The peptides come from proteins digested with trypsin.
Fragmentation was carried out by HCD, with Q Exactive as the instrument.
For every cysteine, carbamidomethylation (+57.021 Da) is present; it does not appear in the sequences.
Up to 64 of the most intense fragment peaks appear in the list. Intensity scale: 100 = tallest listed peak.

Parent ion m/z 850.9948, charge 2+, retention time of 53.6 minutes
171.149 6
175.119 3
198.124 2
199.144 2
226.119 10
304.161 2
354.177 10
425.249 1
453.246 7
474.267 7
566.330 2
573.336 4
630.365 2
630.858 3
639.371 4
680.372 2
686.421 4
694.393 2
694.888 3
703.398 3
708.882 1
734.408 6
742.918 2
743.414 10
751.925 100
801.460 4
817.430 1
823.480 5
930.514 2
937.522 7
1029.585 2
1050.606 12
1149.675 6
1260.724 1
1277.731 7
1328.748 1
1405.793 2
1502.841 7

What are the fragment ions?
175.12 → y1 +R
304.16 → y2 +E
474.27 → y4 +GL
573.34 → y5 +V
686.42 → y6 +L
823.48 → y7 +H
937.52 → y8 +N
1050.61 → y9 +L
1149.68 → y10 +V
1277.73 → y11 +Q
639.37 → y11++
1405.79 → y12 +Q
703.40 → y12++
1502.84 → y13 +P
751.93 → y13++
801.46 → y14++ +V
199.14 → b2 +VV
566.33 → y10-H2O++
630.37 → y11-H2O++
630.86 → y11-NH3++
694.39 → y12-H2O++
694.89 → y12-NH3++
742.92 → y13-H2O++
743.41 → y13-NH3++
171.15 → a2
198.12 → int PQ-CO
226.12 → int PQ
354.18 → int PQQ
453.25 → int VPQQ
680.37 → int PQQVLN

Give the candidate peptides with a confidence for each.
#1 VVPQQVLNHLVGLER (firm)

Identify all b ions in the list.
b2.

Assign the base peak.
The ion at m/z 751.925 is y13++, corresponding to the last 13 residues (PQQVLNHLVGLER), charge 2+.